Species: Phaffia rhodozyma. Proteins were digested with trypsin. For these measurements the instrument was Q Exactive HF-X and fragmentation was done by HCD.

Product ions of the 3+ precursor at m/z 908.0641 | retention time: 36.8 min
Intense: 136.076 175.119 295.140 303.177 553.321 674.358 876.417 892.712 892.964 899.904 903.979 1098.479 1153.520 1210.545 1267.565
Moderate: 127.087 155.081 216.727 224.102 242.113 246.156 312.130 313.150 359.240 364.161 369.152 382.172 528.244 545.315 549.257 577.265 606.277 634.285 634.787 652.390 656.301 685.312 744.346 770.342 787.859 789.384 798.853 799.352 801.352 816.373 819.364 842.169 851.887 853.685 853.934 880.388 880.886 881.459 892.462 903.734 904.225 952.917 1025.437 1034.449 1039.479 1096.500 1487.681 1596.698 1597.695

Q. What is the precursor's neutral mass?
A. The expression (m/z − 1.00728) × 3 evaluates to 2721.170 Da.

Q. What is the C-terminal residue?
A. Arginine, symbol R.

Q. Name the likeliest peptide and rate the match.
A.
#1 GPSASQGAYGSYGGGGTGGGGYSDEK[GG]QR | 0.99

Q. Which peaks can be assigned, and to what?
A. 127.087 (a2), 136.076 (immonium Y), 155.081 (b2), 175.119 (y1), 224.102 (b3-H2O), 242.113 (b3), 295.140 (b4-H2O), 303.177 (y2), 313.150 (b4), 382.172 (b5-H2O), 528.244 (b6), 545.315 (y3), 577.265 (y9(2+)), 634.285 (y11(2+)), 634.787 (y11(2+) M+1), 656.301 (b8), 674.358 (y4), 770.342 (y15(2+)), 789.384 (y5), 798.853 (y16(2+)), 799.352 (y16(2+) M+1), 801.352 (b9-H2O), 819.364 (b9), 876.417 (y6), 880.388 (y17(2+)), 880.886 (y17(2+) M+1), 1025.437 (y20-NH3(2+)), 1039.479 (y7), 1096.500 (y8), 1153.520 (y9), 1210.545 (y10), 1267.565 (y11), 1596.698 (y16), 1597.695 (y16 M+1)

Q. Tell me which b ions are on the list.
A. b2, b3, b4, b6, b8 and b9.

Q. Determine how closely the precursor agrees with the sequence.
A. Taking 908.0623 as the calculated m/z, the error equals +2.0 ppm.

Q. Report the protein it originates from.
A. Vesicular-fusion protein SEC18 (A0A0F7SI54), residues 36 to 63.

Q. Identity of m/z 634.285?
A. Peak m/z 634.285 -> y11(2+): the last 11 residues (GGGGYSDEKQR), charge 2+.